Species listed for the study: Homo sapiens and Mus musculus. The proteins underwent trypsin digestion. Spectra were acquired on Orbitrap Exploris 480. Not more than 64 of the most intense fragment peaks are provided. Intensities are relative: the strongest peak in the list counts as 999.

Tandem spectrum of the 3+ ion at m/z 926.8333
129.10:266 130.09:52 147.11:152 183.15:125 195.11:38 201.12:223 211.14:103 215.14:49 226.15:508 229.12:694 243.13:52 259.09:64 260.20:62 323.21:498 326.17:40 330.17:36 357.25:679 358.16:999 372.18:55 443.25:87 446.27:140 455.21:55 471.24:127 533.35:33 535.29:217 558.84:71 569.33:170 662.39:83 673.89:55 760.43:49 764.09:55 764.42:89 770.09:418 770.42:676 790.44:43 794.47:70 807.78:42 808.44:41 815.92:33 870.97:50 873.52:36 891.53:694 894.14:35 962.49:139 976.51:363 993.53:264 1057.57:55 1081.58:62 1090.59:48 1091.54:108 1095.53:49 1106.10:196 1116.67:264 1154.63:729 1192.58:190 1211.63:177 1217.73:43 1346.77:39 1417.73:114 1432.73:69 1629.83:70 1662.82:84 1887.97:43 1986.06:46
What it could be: {"VEELPPKPLEQGDETPKPPKPDPLK": 0.99}
PTMs: none
Molecular formula: C126H204N30O40
Calculated monoisotopic mass: 2777.4851 Da
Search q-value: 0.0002
Taxon: Homo sapiens
Stretches of unproven order: V1-E2, P8-D13, P16-K17, P19-K20, P21-D22
Marked peaks:
129.10	y(1)-H2O
130.09	y(1)-NH3
147.11	y(1)
183.15	LP-CO internal
195.11	PP internal
201.12	a(2)
211.14	LP internal
215.14	EL-CO internal
226.15	PK internal
229.12	b(2)
243.13	EL internal
259.09	EE internal
260.20	y(2)
323.21	PPK internal
326.17	DPL internal
330.17	a(3)
357.25	y(3)
358.16	b(3)
372.18	EEL internal
443.25	a(4)
446.27	y(8)++
471.24	b(4)
533.35	PPKPL internal
535.29	PPKPD internal
558.84	y(10)++
569.33	y(5)
662.39	PPKPLE internal
673.89	y(12)++
794.47	y(7)
807.78	y(22)+++
873.52	y(8)-H2O
891.53	y(8)
993.53	y(18)++
1057.57	y(19)++
1106.10	y(20)++
1116.67	y(10)
1154.63	y(21)++
1211.63	b(22)++
1217.73	y(11)
1346.77	y(12)
1432.73	b(13)
1662.82	b(15)
1887.97	b(17)
1986.06	y(18)